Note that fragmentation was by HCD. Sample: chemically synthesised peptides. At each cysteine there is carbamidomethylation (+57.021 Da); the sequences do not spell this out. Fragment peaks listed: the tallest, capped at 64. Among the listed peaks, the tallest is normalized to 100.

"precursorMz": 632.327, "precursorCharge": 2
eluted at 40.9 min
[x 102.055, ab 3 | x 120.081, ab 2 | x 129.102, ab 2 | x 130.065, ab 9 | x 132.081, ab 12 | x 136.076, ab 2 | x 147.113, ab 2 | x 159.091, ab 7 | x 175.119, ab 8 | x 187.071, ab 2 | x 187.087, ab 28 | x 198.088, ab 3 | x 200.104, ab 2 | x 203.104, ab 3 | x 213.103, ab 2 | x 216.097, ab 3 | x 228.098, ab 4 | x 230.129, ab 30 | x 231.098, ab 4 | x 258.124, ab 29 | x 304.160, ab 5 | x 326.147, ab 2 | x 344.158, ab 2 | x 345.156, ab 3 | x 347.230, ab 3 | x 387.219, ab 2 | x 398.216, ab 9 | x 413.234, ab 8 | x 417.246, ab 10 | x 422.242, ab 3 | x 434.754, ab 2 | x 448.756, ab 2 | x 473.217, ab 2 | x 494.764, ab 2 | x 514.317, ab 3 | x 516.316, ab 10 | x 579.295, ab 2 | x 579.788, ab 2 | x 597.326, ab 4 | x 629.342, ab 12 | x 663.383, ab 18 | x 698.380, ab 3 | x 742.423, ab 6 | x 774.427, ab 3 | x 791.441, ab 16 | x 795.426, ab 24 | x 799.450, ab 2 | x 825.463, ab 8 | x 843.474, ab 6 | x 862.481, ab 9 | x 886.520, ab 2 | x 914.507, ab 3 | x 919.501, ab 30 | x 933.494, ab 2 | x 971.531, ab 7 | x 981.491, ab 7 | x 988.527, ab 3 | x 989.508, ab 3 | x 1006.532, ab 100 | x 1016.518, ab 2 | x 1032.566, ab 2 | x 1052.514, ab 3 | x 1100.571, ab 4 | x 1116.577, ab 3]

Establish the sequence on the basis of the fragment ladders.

The 2+ precursor at m/z 632.327 corresponds to a neutral mass of 1262.639 Da.

y-ion ladder, read starting at the C-terminus, from H2O plus a proton (19.018):
y1 175.119: +156.101 = R
y2 304.160: +129.041 = E
y3 417.246: +113.086 = L/I
y4 516.316: +99.070 = V
y5 663.383: +147.067 = F
y6 791.441: +128.058 = Q
y7 862.481: +71.040 = A
y8 919.501: +57.020 = G
y9 1006.532: +87.031 = S
Interval from the last y ion to the full peptide (MH+): 257.11 = a gap (could be A + W, or E + Q, in either order)

b-ion ladder, read starting at the N-terminus, from a single proton (1.007):
b2 258.124: +257.117 = a gap (could be A + W, or E + Q, in either order)
b3 345.156: +87.032 = S
b(n) 473.217: +128.061 = a gap (could be Q, or A + G, in either order)

These singly charged ions give only part of the sequence: <257.117>SGAQFVLER. L stands for leucine or isoleucine, which have the same mass.

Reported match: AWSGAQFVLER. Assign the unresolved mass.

257.117 = AW (calculated 257.116)
Total: 1262.641 Da calculated, 1262.639 Da from the precursor.

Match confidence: 99%
Interpreted peaks:
m/z 175.119: y1
m/z 304.160: y2
m/z 417.246: y3
m/z 516.316: y4
m/z 663.383: y5
m/z 791.441: y6
m/z 862.481: y7
m/z 919.501: y8
m/z 1006.532: y9
m/z 258.124: b2
m/z 345.156: b3
m/z 473.217: b5
m/z 387.219: y6-H2O^2
m/z 988.527: y9-H2O
m/z 989.508: y9-NH3
m/z 494.764: y9-H2O^2
m/z 230.129: a2
m/z 198.088: int SGA-H2O
m/z 200.104: int AQ
m/z 216.097: int SGA
m/z 344.158: int SGAQ
m/z 102.055: Imm-E
m/z 120.081: Imm-F
m/z 159.091: Imm-W